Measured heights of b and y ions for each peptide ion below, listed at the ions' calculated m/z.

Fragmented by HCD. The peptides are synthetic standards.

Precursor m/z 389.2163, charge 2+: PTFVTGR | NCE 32
175.119	34	y1
199.108	18	b2
232.140	7	y2
333.188	22	y3
346.176	4	b3
432.257	38	y4
579.325	97	y5
680.373	100	y6

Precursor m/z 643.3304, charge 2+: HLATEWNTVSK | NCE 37
147.113	15	y1
234.145	46	y2
251.150	100	b2
322.187	10	b3
333.213	11	y3
369.682	3	b6²⁺
423.235	5	b4
426.704	1	b7²⁺
434.261	13	y4
477.227	6	b8²⁺
548.304	11	y5
552.278	22	b5
734.383	9	y6
738.357	12	b6
852.400	11	b7
863.426	3	y7
953.448	5	b8
964.473	5	y8
1035.510	18	y9
1148.595	6	y10

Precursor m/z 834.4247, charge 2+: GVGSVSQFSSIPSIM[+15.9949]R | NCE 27
157.097	3	b2
175.119	3	y1
214.119	2	b3
301.151	8	b4
322.154	5	y2
400.219	6	b5
435.238	2	y3
487.251	2	b6
522.270	4	y4
615.310	5	b7
619.323	100	y5
732.407	9	y6
756.380	2	y14²⁺
762.378	5	b8
819.439	16	y7
849.410	2	b9
906.471	33	y8
936.442	2	b10
1049.526	6	b11
1053.540	28	y9
1181.598	12	y10
1268.630	33	y11
1367.699	4	y12

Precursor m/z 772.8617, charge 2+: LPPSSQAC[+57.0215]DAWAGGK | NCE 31
147.113	4	y1
204.134	6	y2
211.144	13	b2
261.156	11	y3
332.193	9	y4
518.272	6	y5
589.309	8	y6
667.793	18	y13²⁺
704.336	3	y7
716.320	100	y14²⁺
864.367	5	y8
935.404	9	y9
1063.463	5	y10
1150.495	6	y11
1237.527	9	y12
1334.579	48	y13